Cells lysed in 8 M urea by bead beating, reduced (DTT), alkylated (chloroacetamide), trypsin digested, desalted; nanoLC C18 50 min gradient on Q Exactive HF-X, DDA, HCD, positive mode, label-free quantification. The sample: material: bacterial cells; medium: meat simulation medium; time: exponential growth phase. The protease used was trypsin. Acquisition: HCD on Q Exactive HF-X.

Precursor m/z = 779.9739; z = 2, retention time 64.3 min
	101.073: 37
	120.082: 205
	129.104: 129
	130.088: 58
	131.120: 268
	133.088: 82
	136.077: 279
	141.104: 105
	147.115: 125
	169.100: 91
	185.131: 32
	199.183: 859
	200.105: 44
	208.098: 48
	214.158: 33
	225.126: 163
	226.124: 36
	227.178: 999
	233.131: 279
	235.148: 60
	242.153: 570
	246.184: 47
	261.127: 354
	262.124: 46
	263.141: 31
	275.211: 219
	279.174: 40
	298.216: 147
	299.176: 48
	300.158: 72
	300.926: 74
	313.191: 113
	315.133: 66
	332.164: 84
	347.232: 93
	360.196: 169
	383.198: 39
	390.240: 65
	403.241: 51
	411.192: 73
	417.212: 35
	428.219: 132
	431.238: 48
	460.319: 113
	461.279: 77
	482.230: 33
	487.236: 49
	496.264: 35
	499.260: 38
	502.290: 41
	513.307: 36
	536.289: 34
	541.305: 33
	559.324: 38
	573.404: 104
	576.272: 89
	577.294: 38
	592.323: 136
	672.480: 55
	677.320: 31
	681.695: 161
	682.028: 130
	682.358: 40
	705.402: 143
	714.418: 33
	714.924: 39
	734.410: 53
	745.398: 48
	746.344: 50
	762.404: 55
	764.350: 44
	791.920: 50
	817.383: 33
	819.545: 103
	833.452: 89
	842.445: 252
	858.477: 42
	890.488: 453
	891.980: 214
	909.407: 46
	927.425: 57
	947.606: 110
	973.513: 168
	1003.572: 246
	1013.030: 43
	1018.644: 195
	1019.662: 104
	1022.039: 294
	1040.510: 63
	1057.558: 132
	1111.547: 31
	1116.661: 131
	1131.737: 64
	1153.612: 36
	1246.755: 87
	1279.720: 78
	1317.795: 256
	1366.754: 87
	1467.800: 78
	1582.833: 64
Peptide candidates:
  LQADLAQFVILTVK (near certain, 99%)
Mods: none
Chemical formula: C73H123N17O20
Theoretical neutral mass: 1557.9130 Da
Explained intensity: 26%
Backbone bonds with an ion: 12 of 13
Protein: Transcriptional repressor (KII88_00395, A0AB35FWE0)
Measured neutral mass: 1557.933 Da
Order not shown by the fragments: L1-Q2
Peak annotations:
101.073,Q immonium
120.082,F immonium
129.104,y1-18
130.088,y1-17
147.115,y1
214.158,a2
225.126,b2-17
242.153,b2
246.184,y2
300.158,int. ADL
313.191,b3
315.133,int. QAD
347.232,y3
411.192,b4-17
428.219,b4
460.319,y4
513.307,a5
541.305,b5
573.404,y5
672.480,y6
714.924,y13-17(2+)
819.545,y7
947.606,y8
1018.644,y9
1131.737,y10
1246.755,y11
1317.795,y12
Probable co-eluting peptide: LLAPYVTDTSYLLGQLMADKK, charge 3, m/z 780.76; its peaks: b2 227.178, y2 275.211, b3 298.216, y3 390.240, y4 461.279, y5 592.323, y6 705.402, y8 890.488, y9 1003.572, y10 1116.661, y11 1279.720, y12 1366.754, y13 1467.800, y14 1582.833